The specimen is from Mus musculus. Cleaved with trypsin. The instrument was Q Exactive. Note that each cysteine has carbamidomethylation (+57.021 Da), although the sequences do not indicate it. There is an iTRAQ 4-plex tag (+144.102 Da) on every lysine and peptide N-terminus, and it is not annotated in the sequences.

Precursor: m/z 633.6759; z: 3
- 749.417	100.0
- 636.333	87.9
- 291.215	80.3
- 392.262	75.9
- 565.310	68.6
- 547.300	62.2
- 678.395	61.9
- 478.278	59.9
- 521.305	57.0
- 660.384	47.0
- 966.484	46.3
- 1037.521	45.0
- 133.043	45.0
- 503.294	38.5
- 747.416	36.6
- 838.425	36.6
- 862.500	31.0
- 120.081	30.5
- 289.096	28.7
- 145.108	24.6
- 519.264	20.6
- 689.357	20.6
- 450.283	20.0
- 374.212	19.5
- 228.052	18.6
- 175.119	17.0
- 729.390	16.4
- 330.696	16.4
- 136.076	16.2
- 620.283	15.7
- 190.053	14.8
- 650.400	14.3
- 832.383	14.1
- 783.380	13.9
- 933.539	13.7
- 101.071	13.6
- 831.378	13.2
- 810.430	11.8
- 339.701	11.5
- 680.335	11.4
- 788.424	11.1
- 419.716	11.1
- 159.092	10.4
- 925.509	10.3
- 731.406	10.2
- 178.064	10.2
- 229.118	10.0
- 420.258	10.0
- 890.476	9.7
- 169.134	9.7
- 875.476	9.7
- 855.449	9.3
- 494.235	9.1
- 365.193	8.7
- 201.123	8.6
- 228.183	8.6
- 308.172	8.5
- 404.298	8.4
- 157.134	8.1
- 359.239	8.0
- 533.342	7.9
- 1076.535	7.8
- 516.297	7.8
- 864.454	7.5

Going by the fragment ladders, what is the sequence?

A precursor at m/z 633.6759 with charge 3+ means a neutral mass of 1898.006 Da.

y ladder, starting at 19.018 for water plus a proton, read from the C-terminus:
y1 291.215: +272.197 = K(+144.10)
y2 392.262: +101.047 = T
y3 521.305: +129.043 = E
y4 636.333: +115.028 = D
y5 749.417: +113.084 = L/I
y6 862.500: +113.083 = L/I
y7 933.539: +71.039 = A
Gap between the last y ion and the whole peptide (MH+): 965.47 = an unassigned stretch

b series, reading in from the N-terminus, initial value a proton (1.007):
b1 308.172: +307.165 = Y with the terminal +144.10
b2 365.193: +57.021 = G
b3 478.278: +113.085 = L/I
b4 565.310: +87.032 = S
b5 678.395: +113.085 = L/I
b6 838.425: +160.030 = C(+57.02)
b7 966.484: +128.059 = Q
b8 1037.521: +71.037 = A

Peptide: YGISLCQAILDETK | calculated mass: 1898.006 Da. The masses do not tell L from I, so that choice is not read from the ladders.

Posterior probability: 99%
Interpreted peaks: 291.22 -> y1 +K; 392.26 -> y2 +T; 521.31 -> y3 +E; 636.33 -> y4 +D; 749.42 -> y5 +L; 862.50 -> y6 +I; 933.54 -> y7 +A; 308.17 -> b1 +Y; 365.19 -> b2 +G; 478.28 -> b3 +I; 565.31 -> b4 +S; 678.40 -> b5 +L; 838.43 -> b6 +C; 966.48 -> b7 +Q; 1037.52 -> b8 +A; 503.29 -> y3-H2O; 731.41 -> y5-H2O; 547.30 -> b4-H2O; 660.38 -> b5-H2O; 450.28 -> a3; 650.40 -> a5; 810.43 -> a6; 201.12 -> int(IS); 229.12 -> int(LD); 289.10 -> int(CQ); 101.07 -> imm Q; 133.04 -> imm C(cam); 136.08 -> imm Y; 145.11 -> tag ion